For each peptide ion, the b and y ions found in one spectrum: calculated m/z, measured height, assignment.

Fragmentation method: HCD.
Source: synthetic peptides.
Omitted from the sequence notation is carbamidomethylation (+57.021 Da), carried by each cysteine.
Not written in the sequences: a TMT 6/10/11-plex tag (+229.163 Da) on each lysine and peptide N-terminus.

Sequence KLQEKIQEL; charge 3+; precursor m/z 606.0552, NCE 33
(132.102 : 214) "y1"
(261.145 : 71) "y2"
(294.218 : 785) "b1^2+"
(350.760 : 713) "b2^2+"
(389.203 : 214) "y3"
(414.789 : 999) "b3^2+"
(479.310 : 999) "b4^2+"
(587.428 : 143) "b1"
(657.939 : 642) "b5^2+"
(714.481 : 713) "b6^2+"
(778.511 : 285) "b7^2+"
(859.545 : 285) "y5"
(988.588 : 214) "y6"
(1116.646 : 214) "y7"
(1229.730 : 143) "y8"

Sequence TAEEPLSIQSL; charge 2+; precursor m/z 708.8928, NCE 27
(132.102 : 130) "y1"
(219.134 : 270) "y2"
(347.193 : 360) "y3"
(547.309 : 70) "y5"
(660.340 : 999) "b4"
(870.477 : 649) "b6"
(957.509 : 749) "b7"
(1070.593 : 749) "b8"
(1198.652 : 190) "b9"

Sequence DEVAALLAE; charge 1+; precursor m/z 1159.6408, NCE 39
(148.060 : 10) "y1"
(219.098 : 20) "y2"
(345.197 : 430) "b1"
(474.240 : 999) "b2"
(573.308 : 599) "b3"
(644.345 : 839) "b4"
(715.382 : 639) "b5"
(828.466 : 140) "b6"
(941.551 : 20) "b7"